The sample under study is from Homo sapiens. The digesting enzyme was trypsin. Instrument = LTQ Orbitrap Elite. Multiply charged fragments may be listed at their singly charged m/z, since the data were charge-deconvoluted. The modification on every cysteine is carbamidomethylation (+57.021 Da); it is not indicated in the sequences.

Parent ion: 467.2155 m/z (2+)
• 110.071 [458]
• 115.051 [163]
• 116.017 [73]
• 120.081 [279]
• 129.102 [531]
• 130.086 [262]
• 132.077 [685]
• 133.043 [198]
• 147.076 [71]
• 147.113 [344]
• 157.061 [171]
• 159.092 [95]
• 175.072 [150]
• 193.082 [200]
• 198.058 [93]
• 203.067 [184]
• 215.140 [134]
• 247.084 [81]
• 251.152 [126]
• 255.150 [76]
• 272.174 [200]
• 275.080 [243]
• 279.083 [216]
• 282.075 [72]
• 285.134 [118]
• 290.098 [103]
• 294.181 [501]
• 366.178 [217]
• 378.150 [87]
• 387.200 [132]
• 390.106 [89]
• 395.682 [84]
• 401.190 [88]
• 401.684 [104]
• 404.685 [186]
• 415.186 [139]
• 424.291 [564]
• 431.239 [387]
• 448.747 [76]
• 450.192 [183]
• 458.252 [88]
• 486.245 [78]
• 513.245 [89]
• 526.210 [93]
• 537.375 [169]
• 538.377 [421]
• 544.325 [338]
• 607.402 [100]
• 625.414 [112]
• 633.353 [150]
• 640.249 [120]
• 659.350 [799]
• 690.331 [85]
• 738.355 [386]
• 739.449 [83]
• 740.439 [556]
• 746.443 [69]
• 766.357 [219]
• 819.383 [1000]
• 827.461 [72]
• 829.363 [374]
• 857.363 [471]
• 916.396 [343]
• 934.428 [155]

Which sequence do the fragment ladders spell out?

A precursor at m/z 467.2155 with charge 2+ means a neutral mass of 932.416 Da.

y ions, from the C-terminus, starting at water plus a proton (19.018):
y1 147.113: +128.095 = K
y2 294.181: +147.068 = F
y3 431.239: +137.058 = H
y4 544.325: +113.086 = L/I
y5 659.350: +115.025 = D
y6 819.383: +160.033 = C(+57.02)
Delta (MH+ - last y): 114.04 = N

The b series is read from the N-terminus and starts from a proton (1.007):
b2 275.080: +274.073 = a mass that would fit C(+57.02) + N
b3 390.106: +115.026 = D
b5 640.249: +250.143 = a mass that would fit H + L/I
End of the b ladder to MH+ - H2O: 275.16 = a mass that would fit F + K

The matched peptide reads NCDLHFK and has a calculated mass of 932.417 Da. The ladders do not distinguish L from I.

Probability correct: 0.99
Ions assigned: y1+ +K 147.113; y2+ +F 294.181; y3+ +H 431.239; y4+ +L 544.325; y5+ +D 659.350; y6+ +C 819.383; b2+ +NC 275.080; b3+ +D 390.106; b5+ +LH 640.249; y1-H2O+ 129.102; y1-NH3+ 130.086; y6-H2O++ 401.190; y6-NH3++ 401.684; a2+ 247.084; int. DLH 366.178; int. DLHF 513.245; int. CDLH 526.210; H immonium 110.071; F immonium 120.081; C(cam) immonium 133.043